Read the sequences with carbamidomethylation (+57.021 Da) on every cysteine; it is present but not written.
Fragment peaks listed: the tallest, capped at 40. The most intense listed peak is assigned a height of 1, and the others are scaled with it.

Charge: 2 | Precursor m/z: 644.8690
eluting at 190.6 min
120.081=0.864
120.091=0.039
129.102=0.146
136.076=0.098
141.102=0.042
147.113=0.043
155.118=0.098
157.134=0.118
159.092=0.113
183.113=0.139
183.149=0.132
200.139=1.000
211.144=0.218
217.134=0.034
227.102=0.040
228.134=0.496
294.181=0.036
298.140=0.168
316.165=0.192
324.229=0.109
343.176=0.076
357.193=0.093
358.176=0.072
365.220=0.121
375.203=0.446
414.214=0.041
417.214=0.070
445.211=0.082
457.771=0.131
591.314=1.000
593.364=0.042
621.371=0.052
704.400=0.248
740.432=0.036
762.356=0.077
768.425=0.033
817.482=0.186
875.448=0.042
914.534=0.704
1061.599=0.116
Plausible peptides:
- NLFPLLPEAFK (confidence 99%)
Elemental formula: C64H97N13O15
Monoisotopic mass: 1287.7227 Da
Error: +0.6 ppm
Explained intensity: 83%
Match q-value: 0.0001
Residues the ladder does not order: N1-L2, P7-E8
Explained peaks: 147.113 is y1 | 294.181 is y2 | 365.220 is y3 | 591.314 is y5 | 704.400 is y6 | 817.482 is y7 | 914.534 is y8 | 457.771 is y8++ | 1061.599 is y9 | 228.134 is b2 | 375.203 is b3 | 129.102 is y1-H2O | 357.193 is b3-H2O | 358.176 is b3-NH3 | 200.139 is a2 | 183.149 is internal PL-CO | 211.144 is internal PL | 227.102 is internal PE | 298.140 is internal PEA | 324.229 is internal PLL | 445.211 is internal PEAF | 120.081 is imm. F

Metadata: The proteins underwent trypsin digestion. The experiment used Q Exactive as its mass spectrometer.